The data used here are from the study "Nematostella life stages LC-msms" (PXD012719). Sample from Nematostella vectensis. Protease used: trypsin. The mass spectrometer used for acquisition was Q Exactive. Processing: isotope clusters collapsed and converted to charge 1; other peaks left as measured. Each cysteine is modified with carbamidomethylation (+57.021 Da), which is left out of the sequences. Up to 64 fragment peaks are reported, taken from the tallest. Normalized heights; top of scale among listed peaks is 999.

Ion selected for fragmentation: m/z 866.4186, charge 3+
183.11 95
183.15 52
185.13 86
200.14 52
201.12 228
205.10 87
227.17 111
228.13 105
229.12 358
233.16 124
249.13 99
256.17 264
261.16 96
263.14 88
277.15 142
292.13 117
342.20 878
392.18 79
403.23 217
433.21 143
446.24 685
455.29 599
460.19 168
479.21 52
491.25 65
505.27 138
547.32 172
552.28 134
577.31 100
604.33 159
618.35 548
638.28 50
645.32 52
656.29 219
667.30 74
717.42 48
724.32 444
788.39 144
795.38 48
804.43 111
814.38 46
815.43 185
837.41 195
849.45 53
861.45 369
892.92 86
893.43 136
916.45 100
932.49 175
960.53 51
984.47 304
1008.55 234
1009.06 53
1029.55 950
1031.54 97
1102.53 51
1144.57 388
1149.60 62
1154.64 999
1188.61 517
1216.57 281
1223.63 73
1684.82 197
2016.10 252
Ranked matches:
#1 DLYGTLYSPGDGTIDPAGWASALTR, probability 90%
Mods: none; Formula: C116H173N29O39; Calculated mass: 2596.2445 Da; Mass error: -4.1 ppm; Matched intensity: 27%; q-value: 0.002; Taxon: Nematostella vectensis; Neutral mass: 2596.234 Da; Order not fixed by the main ion series: D1-L2, G4-S8, P9-I14, S21-R25
Annotated peaks: y10 (1029.55) | y6 (618.35) | y11 (1144.57) | y8 (861.45) | b2 (229.12) | a2 (201.12) | y17 (1684.82) | y9 (932.49) | y5 (547.32) | y7 (804.43) | b3 (392.18) | b6-H2O (645.32)